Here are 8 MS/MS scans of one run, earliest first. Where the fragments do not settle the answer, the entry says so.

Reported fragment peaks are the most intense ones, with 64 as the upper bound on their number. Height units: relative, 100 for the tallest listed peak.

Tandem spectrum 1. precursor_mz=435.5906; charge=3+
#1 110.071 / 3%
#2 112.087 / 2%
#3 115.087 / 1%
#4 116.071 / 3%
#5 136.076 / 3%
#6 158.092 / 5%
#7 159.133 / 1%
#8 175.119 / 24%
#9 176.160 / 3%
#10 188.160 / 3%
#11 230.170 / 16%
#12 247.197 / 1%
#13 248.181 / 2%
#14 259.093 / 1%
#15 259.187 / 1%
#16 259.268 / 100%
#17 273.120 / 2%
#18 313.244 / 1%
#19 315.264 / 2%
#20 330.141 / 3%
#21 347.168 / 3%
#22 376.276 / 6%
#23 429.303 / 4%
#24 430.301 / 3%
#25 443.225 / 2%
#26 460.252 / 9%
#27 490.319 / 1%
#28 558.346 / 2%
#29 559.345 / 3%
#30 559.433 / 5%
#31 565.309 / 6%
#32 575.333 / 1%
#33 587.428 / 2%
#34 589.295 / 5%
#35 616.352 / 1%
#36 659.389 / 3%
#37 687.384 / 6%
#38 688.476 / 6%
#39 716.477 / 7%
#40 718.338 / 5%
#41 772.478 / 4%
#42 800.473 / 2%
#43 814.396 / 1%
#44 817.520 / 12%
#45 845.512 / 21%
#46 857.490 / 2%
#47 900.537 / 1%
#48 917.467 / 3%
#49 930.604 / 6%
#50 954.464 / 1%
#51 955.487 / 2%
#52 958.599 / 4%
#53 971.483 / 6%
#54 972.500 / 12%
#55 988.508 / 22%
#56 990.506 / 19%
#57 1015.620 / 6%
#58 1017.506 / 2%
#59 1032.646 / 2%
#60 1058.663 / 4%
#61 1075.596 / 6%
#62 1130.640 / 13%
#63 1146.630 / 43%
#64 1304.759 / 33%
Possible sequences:
  (tmt)-K(tmt)EELGDR [99%]
Fragment matches: 1304.759 (precursor) | 175.119 (y1) | 845.512 (b3) | 230.170 (intact tag) | 1130.640 (b6) | 817.520 (a3) | 460.252 (y4) | 716.477 (b2) | 1015.620 (b5) | 930.604 (a4) | 688.476 (a2) | 718.338 (y6) | 559.433 (a1) | 158.092 (y1-NH3) | 589.295 (y5) | 958.599 (b4) | 347.168 (y3) | 330.141 (y3-NH3) | 112.087 (imm(R-NH3)) | 587.428 (b1) | 273.120 (y2-NH3) | 443.225 (y4-NH3)

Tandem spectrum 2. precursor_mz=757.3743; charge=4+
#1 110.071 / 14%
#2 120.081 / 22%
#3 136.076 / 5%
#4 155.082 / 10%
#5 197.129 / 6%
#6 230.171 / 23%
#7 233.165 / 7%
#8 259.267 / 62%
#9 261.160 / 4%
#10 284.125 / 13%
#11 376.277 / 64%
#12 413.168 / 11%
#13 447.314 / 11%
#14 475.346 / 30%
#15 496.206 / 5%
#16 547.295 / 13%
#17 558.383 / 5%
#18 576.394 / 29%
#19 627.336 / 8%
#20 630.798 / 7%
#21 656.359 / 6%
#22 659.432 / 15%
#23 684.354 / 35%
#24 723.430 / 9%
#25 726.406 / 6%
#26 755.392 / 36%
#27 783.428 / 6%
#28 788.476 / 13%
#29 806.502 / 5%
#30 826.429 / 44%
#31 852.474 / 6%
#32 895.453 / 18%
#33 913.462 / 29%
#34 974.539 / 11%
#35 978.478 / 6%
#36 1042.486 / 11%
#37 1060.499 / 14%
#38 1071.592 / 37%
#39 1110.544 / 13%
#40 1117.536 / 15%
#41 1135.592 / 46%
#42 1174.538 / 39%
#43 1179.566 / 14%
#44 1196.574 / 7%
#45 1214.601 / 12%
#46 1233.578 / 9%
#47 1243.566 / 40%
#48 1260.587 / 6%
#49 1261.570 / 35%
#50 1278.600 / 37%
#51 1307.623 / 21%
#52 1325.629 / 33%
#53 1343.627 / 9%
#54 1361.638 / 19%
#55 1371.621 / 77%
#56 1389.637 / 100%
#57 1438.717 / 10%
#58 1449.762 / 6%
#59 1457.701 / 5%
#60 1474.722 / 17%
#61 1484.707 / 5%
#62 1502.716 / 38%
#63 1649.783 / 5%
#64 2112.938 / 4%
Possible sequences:
  (tmt)-TSEHAASM(ox)GGSQIFLEPGEEM(ox)TVK(tmt) [99%]
Fragment matches: 1389.637 (b12) | 1371.621 (b12-H2O) | 376.277 (y1) | 1135.592 (y8) | 826.429 (b6) | 1243.566 (b11-H2O) | 1174.538 (b10) | 1502.716 (b13) | 1071.592 (y8-CH4SO) | 755.392 (b5) | 1261.570 (b11) | 684.354 (b4) | 1325.629 (b12-CH4SO) | 475.346 (y2) | 913.462 (b7) | 576.394 (y3) | 230.171 (intact tag) | 120.081 (imm(F)) | 1361.638 (a12) | 895.453 (b7-H2O) | 1474.722 (a13) | 659.432 (y4-CH4SO) | 110.071 (imm(H)) | 1060.499 (b8) | 1110.544 (b10-CH4SO) | 547.295 (b3) | 284.125 (internal EPG) | 788.476 (y5-CH4SO) | 1042.486 (b8-H2O) | 413.168 (internal EPGE) | 974.539 (y7-CH4SO) | 1438.717 (b13-CH4SO) | 155.082 (internal PG) | 723.430 (y4) | 1233.578 (a11) | 233.165 (internal IF-CO) | 852.474 (y5) | 656.359 (a4) | 1484.707 (b13-H2O) | 558.383 (y3-H2O) | 1649.783 (b14) | 261.160 (internal IF)

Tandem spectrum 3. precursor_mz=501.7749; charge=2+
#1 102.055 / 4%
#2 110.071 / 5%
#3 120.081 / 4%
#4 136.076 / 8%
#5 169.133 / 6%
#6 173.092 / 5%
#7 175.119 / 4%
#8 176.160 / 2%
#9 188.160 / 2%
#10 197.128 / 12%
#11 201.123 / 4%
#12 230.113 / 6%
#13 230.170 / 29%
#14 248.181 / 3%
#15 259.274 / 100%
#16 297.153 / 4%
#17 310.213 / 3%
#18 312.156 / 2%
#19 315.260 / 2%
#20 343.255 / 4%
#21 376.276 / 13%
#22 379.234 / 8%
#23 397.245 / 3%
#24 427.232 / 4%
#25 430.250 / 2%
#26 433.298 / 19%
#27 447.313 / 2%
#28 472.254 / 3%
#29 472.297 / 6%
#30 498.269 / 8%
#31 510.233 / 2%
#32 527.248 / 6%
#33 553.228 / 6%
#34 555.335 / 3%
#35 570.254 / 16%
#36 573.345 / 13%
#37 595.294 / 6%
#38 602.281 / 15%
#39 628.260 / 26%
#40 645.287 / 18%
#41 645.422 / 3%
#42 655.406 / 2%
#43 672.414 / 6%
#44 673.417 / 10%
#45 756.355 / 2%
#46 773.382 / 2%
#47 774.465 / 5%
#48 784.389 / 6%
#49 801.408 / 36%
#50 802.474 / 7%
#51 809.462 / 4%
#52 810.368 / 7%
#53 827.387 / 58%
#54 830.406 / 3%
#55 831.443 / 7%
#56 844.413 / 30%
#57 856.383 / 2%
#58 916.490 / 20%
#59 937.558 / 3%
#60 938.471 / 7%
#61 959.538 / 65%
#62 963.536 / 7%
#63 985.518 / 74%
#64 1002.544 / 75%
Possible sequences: unassigned

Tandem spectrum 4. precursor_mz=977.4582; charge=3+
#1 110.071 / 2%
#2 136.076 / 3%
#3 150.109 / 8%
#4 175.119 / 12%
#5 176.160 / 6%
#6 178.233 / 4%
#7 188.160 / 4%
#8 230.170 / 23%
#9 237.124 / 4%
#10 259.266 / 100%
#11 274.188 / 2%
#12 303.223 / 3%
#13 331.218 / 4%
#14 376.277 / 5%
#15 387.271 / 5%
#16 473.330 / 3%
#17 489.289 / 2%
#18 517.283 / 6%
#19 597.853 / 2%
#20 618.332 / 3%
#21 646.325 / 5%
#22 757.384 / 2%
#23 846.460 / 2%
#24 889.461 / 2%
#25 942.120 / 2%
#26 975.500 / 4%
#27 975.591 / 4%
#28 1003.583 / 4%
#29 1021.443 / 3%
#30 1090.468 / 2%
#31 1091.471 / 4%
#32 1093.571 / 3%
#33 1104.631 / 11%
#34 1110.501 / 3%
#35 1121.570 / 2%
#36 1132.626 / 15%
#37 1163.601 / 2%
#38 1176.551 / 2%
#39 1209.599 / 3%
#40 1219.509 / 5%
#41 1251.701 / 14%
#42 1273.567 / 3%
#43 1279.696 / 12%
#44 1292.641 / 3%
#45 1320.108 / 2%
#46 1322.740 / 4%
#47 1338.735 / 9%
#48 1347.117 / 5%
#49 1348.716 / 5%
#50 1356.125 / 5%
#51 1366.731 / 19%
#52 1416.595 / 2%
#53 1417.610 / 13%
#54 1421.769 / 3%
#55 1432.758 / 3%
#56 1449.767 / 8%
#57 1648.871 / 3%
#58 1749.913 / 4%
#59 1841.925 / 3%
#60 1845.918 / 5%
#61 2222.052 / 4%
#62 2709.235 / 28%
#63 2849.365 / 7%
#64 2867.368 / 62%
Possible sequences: unidentified

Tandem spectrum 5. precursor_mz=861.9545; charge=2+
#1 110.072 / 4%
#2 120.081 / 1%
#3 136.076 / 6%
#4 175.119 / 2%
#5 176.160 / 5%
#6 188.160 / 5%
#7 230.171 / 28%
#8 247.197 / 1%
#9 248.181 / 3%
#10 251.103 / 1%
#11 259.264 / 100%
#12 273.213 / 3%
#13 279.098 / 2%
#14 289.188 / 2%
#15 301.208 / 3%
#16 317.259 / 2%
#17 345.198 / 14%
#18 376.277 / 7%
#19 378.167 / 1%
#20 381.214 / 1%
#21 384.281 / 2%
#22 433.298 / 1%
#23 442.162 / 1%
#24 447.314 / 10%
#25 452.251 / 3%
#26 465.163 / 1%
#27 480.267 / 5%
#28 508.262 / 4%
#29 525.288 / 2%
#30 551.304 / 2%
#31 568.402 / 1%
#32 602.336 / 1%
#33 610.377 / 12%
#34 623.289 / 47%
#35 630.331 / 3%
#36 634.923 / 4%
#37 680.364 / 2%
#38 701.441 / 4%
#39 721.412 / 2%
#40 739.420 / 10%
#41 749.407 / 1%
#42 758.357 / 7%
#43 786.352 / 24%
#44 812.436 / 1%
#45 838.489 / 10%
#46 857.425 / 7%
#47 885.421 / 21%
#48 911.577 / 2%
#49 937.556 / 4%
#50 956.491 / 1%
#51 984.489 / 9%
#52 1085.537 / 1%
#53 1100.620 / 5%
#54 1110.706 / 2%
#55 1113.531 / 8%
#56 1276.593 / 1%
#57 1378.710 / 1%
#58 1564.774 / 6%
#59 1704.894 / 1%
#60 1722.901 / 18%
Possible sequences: none found

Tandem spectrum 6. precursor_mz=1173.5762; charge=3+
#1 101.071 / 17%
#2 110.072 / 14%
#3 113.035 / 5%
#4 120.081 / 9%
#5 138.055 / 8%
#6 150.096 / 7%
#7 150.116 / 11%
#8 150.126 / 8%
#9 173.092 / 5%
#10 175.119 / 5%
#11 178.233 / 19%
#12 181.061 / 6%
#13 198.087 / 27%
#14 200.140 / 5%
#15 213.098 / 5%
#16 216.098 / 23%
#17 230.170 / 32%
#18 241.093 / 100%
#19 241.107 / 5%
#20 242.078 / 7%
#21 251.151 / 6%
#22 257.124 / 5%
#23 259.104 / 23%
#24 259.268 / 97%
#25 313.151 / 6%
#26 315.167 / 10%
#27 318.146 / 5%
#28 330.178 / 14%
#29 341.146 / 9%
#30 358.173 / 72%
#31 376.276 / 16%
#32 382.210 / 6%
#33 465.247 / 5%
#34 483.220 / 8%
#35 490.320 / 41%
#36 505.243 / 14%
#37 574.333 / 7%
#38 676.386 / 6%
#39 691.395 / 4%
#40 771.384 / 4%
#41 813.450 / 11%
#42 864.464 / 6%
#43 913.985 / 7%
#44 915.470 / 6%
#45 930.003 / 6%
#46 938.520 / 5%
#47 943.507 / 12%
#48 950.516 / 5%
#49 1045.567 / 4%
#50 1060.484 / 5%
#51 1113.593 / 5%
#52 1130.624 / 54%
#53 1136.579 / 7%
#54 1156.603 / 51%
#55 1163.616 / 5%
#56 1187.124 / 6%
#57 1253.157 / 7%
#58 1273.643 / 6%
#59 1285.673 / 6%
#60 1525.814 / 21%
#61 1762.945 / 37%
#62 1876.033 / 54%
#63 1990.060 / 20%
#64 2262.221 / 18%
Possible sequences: no peptide assigned

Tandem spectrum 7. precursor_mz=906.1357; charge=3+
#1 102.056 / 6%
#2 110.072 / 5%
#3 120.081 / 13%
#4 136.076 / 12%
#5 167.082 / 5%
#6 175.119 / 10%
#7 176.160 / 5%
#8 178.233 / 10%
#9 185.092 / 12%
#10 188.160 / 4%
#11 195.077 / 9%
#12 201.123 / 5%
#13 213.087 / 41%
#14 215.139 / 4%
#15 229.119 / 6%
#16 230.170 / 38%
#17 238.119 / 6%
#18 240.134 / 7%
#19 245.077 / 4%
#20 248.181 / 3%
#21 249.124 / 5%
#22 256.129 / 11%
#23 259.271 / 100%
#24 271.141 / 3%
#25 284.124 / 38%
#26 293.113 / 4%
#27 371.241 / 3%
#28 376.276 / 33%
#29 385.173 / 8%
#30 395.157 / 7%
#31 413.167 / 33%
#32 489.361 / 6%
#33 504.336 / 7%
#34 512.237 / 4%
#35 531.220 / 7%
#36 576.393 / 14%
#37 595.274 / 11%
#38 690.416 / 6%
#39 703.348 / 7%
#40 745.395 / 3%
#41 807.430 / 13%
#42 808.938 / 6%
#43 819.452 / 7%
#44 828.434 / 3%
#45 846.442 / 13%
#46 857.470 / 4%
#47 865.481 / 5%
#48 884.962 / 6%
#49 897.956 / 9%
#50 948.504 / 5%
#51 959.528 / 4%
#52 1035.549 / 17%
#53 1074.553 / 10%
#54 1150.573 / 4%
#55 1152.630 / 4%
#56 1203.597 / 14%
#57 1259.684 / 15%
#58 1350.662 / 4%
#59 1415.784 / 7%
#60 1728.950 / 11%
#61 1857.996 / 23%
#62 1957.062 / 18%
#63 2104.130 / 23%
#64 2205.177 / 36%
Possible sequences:
  (tmt)-AIDESTIDEFVYENEGVSLK(tmt) [90%]
Fragment matches: 230.170 (intact tag) | 376.276 (y1) | 576.393 (y3) | 1203.597 (b9) | 120.081 (imm(F)) | 846.442 (b6) | 136.076 (imm(Y)) | 1074.553 (b8) | 102.056 (imm(E)) | 489.361 (y2) | 959.528 (b7) | 1350.662 (b10) | 828.434 (b6-H2O) | 745.395 (b5)

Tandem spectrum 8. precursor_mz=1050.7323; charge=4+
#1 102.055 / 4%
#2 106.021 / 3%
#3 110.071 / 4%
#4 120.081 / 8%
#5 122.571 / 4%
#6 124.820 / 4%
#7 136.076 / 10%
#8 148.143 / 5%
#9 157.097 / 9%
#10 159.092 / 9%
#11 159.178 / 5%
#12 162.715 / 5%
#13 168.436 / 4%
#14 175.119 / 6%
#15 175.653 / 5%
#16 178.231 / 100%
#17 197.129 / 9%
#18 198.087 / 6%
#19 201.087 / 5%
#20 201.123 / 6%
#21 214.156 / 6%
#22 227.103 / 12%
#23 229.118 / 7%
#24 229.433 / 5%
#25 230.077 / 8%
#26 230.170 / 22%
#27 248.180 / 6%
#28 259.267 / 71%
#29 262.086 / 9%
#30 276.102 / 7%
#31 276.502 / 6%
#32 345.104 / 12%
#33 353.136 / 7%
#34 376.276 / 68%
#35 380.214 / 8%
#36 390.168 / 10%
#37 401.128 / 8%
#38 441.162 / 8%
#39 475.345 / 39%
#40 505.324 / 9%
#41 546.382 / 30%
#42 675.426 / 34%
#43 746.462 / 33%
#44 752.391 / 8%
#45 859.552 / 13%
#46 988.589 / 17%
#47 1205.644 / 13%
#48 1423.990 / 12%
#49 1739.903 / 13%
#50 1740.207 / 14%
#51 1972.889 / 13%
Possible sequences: unidentified

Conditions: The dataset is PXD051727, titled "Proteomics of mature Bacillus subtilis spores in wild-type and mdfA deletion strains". Sample source (organism): Bacillus subtilis PY79. Sample details: strain: PY79; material: mature spores; extract: high pH reversed-phase peptide fraction; fraction: 2. The protease here was trypsin. The peptides were measured on Orbitrap Fusion.